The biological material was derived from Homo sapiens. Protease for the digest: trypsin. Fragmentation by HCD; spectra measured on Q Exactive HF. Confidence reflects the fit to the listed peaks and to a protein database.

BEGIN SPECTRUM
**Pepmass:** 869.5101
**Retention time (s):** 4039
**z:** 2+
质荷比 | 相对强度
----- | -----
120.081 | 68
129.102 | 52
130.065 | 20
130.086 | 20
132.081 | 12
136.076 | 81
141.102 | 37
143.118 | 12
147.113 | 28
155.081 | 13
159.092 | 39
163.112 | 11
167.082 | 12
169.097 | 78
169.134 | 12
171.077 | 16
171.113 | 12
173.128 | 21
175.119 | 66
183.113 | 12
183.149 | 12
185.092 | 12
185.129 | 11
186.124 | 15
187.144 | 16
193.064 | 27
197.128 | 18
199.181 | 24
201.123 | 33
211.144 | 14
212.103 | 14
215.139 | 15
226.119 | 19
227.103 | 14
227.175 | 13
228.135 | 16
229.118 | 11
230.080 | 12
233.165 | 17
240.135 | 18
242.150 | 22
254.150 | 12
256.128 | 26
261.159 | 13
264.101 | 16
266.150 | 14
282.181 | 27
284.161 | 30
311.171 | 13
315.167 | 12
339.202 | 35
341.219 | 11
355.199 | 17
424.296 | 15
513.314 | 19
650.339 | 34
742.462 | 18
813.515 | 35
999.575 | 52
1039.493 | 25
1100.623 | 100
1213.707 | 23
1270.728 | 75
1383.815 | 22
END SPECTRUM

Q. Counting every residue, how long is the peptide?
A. It has 16 residues.

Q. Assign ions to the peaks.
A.
m/z 159.092: imm. W
m/z 169.097: b2-H2O
m/z 175.119: y1
m/z 242.150: int. ALG
m/z 256.128: int. SPA
m/z 266.150: b3-H2O
m/z 282.181: int. PAL
m/z 284.161: b3
m/z 339.202: int. PALG
m/z 355.199: b4
m/z 742.462: y6
m/z 999.575: y8
m/z 1100.623: y9
m/z 1213.707: y10
m/z 1270.728: y11
m/z 1383.815: y12

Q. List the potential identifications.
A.
1) VSPALGITWANQLLVR: 0.99

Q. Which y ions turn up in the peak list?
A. y1, y6, y8, y9, y10, y11 and y12.

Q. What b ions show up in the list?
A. b3 and b4.

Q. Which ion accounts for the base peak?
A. The m/z 1100.623 peak is y9, meaning the last 9 residues (TWANQLLVR), charge 1+.